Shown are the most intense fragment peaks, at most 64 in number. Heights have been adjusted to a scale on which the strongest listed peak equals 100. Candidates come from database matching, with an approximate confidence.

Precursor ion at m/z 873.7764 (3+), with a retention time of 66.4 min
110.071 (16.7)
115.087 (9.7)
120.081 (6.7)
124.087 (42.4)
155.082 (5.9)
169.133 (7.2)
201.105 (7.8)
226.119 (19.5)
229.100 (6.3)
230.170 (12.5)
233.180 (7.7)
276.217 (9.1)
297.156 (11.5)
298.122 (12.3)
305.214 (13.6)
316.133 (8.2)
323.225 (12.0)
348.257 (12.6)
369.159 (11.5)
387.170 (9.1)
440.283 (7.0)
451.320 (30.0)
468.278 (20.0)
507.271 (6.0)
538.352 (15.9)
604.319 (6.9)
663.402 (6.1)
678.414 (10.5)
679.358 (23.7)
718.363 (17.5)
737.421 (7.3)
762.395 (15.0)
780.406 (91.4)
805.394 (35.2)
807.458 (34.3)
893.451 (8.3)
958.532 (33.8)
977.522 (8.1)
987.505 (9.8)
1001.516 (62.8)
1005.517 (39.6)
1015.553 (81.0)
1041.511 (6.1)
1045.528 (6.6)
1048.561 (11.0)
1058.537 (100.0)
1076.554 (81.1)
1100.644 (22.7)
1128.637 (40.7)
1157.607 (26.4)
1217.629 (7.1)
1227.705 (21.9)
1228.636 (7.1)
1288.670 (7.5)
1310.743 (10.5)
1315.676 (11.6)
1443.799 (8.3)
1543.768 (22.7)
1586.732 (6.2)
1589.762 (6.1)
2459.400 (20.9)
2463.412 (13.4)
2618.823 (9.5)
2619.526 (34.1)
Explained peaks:
507.271	y5
604.319	y6
718.363	y8
805.394	y9
1001.516	y11
1058.537	y12
1157.607	y13
1228.636	y14
1315.676	y15
1543.768	y17
679.358	b4
780.406	b5
1005.517	b7
1076.554	b8
1041.511	y12-17
762.395	b5-18
987.505	b7-18
977.522	a7
1048.561	a8
155.082	int. GP
201.105	int. PM-28
226.119	int. PQ
229.100	int. PM
297.156	int. PQA
298.122	int. PMS-18
316.133	int. PMS
387.170	int. APMS
120.081	F immonium
305.214	tag ion
Peptide call: [TMTpro]-TGSETPQAPMSAVGPVSGGPGGFGR[Methyl], 0.80

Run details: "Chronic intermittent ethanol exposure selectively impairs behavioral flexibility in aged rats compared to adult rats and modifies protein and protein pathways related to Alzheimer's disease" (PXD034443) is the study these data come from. Species of origin: Rattus norvegicus. Conditions of this sample: material: hippocampus; time: aged (70 weeks old at start); tmt mix: ethanol gavage and water gavage rats; fraction: 23. For digestion, trypsin was used. Recorded on Q Exactive HF.